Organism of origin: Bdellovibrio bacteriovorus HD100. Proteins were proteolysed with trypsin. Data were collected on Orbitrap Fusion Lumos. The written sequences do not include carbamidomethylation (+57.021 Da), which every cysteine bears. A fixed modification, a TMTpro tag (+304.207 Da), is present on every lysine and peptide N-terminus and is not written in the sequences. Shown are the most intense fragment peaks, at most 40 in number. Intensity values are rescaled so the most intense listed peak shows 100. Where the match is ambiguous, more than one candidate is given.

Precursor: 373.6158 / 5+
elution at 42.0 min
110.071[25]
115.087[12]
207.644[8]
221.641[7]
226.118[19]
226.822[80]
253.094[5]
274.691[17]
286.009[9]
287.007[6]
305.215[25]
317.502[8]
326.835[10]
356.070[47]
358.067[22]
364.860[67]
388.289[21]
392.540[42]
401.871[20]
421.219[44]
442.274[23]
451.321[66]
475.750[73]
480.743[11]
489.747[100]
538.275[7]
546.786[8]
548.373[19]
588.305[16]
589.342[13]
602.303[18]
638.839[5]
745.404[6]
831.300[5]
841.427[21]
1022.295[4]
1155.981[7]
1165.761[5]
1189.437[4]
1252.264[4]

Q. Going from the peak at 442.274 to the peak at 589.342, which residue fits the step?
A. The gap comes to 147.068. The residue that fits is phenylalanine (F), residue mass 147.068.

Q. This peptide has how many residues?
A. 10 residues in total.

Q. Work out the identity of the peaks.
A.
451.321 y1
548.373 y2
274.691 y2++
442.274 b1
221.641 b1++
589.342 b2
841.427 b4
421.219 b4++
489.747 b5++
326.835 b5+++
538.275 b6++
602.303 b7++
401.871 b7+++
480.743 b5-H2O++
226.118 int. PQ
253.094 int. HD
110.071 immonium H
305.215 intact tag

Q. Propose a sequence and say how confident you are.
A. HFHDHPQLPK
Certainty: almost certain, 99%

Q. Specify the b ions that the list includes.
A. b1, b2, b4, b5, b6 and b7.